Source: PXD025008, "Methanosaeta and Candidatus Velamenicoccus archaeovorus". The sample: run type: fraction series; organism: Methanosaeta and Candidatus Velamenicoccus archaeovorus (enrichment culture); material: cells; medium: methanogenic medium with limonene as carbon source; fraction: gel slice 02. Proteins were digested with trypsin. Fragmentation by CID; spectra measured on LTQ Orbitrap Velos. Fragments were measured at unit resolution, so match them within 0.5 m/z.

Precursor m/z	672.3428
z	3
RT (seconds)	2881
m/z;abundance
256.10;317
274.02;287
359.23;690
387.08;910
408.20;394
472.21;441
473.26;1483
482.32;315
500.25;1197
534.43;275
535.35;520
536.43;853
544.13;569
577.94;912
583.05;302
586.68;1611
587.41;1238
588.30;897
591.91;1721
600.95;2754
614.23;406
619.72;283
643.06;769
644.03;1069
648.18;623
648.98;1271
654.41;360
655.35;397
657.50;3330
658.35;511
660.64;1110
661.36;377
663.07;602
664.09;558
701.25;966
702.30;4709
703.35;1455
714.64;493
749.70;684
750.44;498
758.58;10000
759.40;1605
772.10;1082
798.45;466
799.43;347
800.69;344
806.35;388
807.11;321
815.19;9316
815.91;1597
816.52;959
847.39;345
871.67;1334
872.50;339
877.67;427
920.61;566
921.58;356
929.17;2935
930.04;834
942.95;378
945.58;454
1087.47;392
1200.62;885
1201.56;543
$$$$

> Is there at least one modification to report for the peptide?
Modifications to report: none.

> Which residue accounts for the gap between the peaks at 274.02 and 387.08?
Peak-to-peak difference 113.06; matches leucine or isoleucine (L/I), residue mass 113.08.

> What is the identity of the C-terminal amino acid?
R (arginine).

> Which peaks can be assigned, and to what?
y4 (473.26) | y5 +D (588.30) | y6 +N (702.30) | y7²⁺ +I (408.20) | y10²⁺ +RSL (586.68) | y11²⁺ +D (644.03) | y13²⁺ +ND (758.58) | y14²⁺ +I (815.19) | y15²⁺ +L (871.67) | y16²⁺ +D (929.17) | b3 +ASD (274.02) | b4 +L (387.08) | b5 +I (500.25) | b6 +N (614.23) | b10 (1087.47) | b11 +L (1200.62) | b11²⁺ (600.95) | b12²⁺ +I (657.50) | b14²⁺ +ND (772.10) | y7-NH3 (798.45) | b3-H2O (256.10) | b5-H2O (482.32) | b11-H2O²⁺ (591.91) | a5 (472.21) | y17³⁺ or b12-NH3²⁺ (648.98) | y12²⁺ or a7 (701.25) | y6 13C (703.35) | b11 13C (1201.56)

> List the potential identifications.
#1 ASDLINDDRSLINDGQLR, confident

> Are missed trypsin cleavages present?
The sequence shows 1: after R9.